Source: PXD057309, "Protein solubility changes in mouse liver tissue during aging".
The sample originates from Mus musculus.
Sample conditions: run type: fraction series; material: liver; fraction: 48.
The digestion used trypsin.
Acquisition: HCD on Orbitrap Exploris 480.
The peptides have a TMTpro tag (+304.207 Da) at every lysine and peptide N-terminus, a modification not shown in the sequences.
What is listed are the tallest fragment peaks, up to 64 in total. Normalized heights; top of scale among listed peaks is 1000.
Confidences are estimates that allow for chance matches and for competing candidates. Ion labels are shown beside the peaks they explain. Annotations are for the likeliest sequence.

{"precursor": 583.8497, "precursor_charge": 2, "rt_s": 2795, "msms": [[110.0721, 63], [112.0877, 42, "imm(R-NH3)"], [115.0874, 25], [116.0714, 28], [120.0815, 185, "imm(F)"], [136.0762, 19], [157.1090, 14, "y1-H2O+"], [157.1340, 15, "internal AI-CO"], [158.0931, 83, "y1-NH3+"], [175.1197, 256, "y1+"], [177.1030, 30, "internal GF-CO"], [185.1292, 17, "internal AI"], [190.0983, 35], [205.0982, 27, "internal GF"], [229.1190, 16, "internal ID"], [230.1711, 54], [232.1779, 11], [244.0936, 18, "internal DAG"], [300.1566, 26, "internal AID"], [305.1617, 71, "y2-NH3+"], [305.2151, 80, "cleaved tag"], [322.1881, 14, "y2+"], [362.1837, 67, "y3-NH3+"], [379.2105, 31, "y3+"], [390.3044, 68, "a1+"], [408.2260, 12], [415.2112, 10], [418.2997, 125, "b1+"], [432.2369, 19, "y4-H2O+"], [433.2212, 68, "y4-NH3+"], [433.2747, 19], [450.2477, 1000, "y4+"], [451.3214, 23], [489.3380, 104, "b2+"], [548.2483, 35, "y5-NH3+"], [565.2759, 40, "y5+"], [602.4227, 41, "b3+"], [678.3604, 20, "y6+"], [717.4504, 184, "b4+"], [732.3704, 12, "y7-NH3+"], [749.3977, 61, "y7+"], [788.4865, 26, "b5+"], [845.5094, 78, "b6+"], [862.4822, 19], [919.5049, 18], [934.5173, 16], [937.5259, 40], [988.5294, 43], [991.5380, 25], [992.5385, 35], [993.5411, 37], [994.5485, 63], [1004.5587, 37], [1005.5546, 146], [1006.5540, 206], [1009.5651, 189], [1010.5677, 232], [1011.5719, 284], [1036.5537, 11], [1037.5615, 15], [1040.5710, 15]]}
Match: IAIDAGFR
Certainty: 0.99
Competing matches: -
Modifications: only the fixed ones
Theoretical neutral mass: 1165.6780 Da
Share of listed intensity explained: 62%
Cleavages seen: 7 of 7
Neutral mass: 1165.685 Da
Order taken from the database: none